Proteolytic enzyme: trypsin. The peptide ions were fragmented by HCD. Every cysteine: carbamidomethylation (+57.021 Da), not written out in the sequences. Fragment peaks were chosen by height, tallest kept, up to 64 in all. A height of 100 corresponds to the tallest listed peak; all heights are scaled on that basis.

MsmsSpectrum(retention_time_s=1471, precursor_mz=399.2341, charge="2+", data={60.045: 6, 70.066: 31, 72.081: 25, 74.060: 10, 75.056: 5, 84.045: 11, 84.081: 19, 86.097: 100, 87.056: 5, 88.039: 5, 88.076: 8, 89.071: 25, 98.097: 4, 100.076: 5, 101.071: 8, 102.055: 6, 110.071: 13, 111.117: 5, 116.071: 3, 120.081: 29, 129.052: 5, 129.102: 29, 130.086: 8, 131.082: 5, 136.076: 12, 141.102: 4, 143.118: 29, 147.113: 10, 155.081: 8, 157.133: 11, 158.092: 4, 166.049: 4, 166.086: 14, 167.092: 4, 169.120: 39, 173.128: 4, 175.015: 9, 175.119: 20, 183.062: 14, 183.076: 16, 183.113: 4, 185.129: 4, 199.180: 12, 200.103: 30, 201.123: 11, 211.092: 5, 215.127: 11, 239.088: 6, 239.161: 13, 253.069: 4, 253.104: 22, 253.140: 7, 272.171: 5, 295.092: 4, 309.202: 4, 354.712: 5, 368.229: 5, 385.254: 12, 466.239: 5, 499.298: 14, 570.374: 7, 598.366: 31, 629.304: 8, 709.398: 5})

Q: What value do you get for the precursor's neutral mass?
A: Evaluating 2 × (m/z − 1.00728) gives 796.454 Da.

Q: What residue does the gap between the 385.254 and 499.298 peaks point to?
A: That is a gap of 114.044, so it matches asparagine (N) (residue mass 114.043).

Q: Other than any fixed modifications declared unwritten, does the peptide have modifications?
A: No, nothing to report.

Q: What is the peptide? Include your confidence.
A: AQVNPLR (confidence 0.95)

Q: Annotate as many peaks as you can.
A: 175.12 y1; 385.25 y3; 499.30 y4; 598.37 y5; 200.10 b2; 158.09 y1-NH3; 368.23 y3-NH3; 709.40 y6-NH3; 183.08 b2-NH3; 70.07 imm. P; 72.08 imm. V; 84.05 imm. Q-NH3; 86.10 imm. L/I; 87.06 imm. N; 101.07 imm. Q

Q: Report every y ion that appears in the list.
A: y1, y3, y4 and y5.